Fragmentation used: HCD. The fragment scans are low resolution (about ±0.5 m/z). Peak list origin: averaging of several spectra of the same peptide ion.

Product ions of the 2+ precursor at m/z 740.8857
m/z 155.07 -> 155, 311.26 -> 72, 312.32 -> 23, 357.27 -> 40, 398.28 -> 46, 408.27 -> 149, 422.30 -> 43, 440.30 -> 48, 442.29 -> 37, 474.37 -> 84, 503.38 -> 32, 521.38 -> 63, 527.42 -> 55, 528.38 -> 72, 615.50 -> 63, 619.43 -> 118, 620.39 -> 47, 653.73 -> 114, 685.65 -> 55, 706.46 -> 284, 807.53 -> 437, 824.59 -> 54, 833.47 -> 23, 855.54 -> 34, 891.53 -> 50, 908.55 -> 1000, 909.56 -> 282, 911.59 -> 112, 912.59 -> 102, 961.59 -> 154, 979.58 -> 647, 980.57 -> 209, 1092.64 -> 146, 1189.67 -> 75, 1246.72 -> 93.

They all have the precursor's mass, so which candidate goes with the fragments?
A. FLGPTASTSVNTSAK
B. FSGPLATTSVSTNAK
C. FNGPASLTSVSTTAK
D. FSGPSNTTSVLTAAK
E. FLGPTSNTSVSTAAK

FSGPLATTSVSTNAK, option B. Ion matches (b and y): 4 for A, 9 for B, 0 for C, 5 for D and 0 for E.

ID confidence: near certain, 99%
Fragment matches: [(619.43, "y6"), (706.46, "y7"), (807.53, "y8"), (908.55, "y9"), (979.58, "y10"), (1092.64, "y11"), (1189.67, "y12"), (1246.72, "y13"), (961.59, "b10"), (503.38, "y5-NH3"), (891.53, "y9-NH3"), (474.37, "a5"), (620.39, "y6 isotope"), (909.56, "y9 isotope"), (980.57, "y10 isotope")]